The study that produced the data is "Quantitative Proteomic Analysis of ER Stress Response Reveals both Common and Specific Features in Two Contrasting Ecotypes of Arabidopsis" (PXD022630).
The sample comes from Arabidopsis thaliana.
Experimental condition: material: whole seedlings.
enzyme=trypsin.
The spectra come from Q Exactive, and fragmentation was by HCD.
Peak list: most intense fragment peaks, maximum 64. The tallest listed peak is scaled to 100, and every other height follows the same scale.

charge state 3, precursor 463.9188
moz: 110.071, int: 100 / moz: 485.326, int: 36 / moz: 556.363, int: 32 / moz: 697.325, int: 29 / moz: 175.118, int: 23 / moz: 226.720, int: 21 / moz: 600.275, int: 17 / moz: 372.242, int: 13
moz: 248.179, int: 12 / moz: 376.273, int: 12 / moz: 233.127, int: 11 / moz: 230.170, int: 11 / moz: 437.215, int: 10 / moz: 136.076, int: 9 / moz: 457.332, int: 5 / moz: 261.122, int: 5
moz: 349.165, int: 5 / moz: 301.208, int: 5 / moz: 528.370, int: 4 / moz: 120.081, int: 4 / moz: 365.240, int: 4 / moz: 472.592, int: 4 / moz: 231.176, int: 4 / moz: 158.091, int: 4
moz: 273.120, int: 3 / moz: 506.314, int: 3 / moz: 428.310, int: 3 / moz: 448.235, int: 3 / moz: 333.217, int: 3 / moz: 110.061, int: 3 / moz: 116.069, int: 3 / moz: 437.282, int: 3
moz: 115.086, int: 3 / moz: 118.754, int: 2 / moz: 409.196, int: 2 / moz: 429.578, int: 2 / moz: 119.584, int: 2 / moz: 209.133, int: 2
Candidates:
  [TMT6plex]-AALAHPYFDR, probability 99%
Elemental formula: C62[13C]4H97N16[15N]O16 | Matched intensity: 79% | Cleavages seen: 8 of 9 | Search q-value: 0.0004 | Measured neutral mass: 1388.735 Da
Annotated peaks:
moz: 110.071, int: 100, ann: H immonium / moz: 485.326, int: 36, ann: b3 / moz: 556.363, int: 32, ann: b4 / moz: 697.325, int: 29, ann: y5 / moz: 175.118, int: 23, ann: y1 / moz: 226.720, int: 21, ann: ? / moz: 600.275, int: 17, ann: y4 / moz: 372.242, int: 13, ann: b2
moz: 248.179, int: 12, ann: ? / moz: 376.273, int: 12, ann: ? / moz: 233.127, int: 11, ann: internal-PY-CO / moz: 230.170, int: 11, ann: whole tag / moz: 437.215, int: 10, ann: y3 / moz: 136.076, int: 9, ann: Y immonium / moz: 457.332, int: 5, ann: a3 / moz: 261.122, int: 5, ann: internal-PY
moz: 349.165, int: 5, ann: y5++ / moz: 301.208, int: 5, ann: b1 / moz: 528.370, int: 4, ann: a4 / moz: 120.081, int: 4, ann: F immonium / moz: 365.240, int: 4, ann: ? / moz: 472.592, int: 4, ann: ? / moz: 231.176, int: 4, ann: whole tag 13C / moz: 158.091, int: 4, ann: y1-NH3
moz: 273.120, int: 3, ann: y2-NH3 / moz: 506.314, int: 3, ann: ? / moz: 428.310, int: 3, ann: ? / moz: 448.235, int: 3, ann: ? / moz: 333.217, int: 3, ann: ? / moz: 110.061, int: 3, ann: ? / moz: 116.069, int: 3, ann: ? / moz: 437.282, int: 3, ann: ?
moz: 115.086, int: 3, ann: ? / moz: 118.754, int: 2, ann: ? / moz: 409.196, int: 2, ann: ? / moz: 429.578, int: 2, ann: ? / moz: 119.584, int: 2, ann: ? / moz: 209.133, int: 2, ann: ?